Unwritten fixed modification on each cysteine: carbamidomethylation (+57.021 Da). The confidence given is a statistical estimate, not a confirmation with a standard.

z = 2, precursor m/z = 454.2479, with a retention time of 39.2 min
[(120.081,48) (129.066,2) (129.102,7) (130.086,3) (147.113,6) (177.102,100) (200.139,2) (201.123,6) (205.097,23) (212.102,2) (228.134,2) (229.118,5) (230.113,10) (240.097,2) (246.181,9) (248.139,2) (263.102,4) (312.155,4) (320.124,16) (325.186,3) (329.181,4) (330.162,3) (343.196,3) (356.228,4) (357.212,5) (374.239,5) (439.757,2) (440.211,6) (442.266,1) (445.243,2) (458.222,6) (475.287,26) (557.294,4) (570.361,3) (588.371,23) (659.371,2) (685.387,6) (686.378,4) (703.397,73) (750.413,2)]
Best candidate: GFDLTQVK
Match confidence: very strong
Calculated monoisotopic mass: 906.4811 Da; Precursor mass error: +0.2 ppm; Bonds covered: 6 of 7; Protein: Thioredoxin domain-containing protein 3 (NME8, Q8N427); Species: Homo sapiens; Neutral mass: 906.481 Da; Order not fixed by the main ion series: G1-F2
Interpreted peaks:
immonium F: 120.081
y1-H2O: 129.102
y1-NH3: 130.086
y1: 147.113
a2: 177.102
int QV-CO: 200.139
int DL-CO: 201.123
b2: 205.097
int TQ-H2O: 212.102
int QV: 228.134
int DL: 229.118
int TQ: 230.113
y2: 246.181
int FD: 263.102
b3: 320.124
int TQV: 329.181
y6-H2O²⁺: 343.196
y3-H2O: 356.228
y3-NH3: 357.212
y3: 374.239
int LTQV: 442.266
parent-H2O²⁺: 445.243
int DLTQ: 458.222
y4: 475.287
y5-H2O: 570.361
y5: 588.371
y6-H2O: 685.387
y6-NH3: 686.378
y6: 703.397

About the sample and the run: Source species: Homo sapiens. Fragmentation by HCD.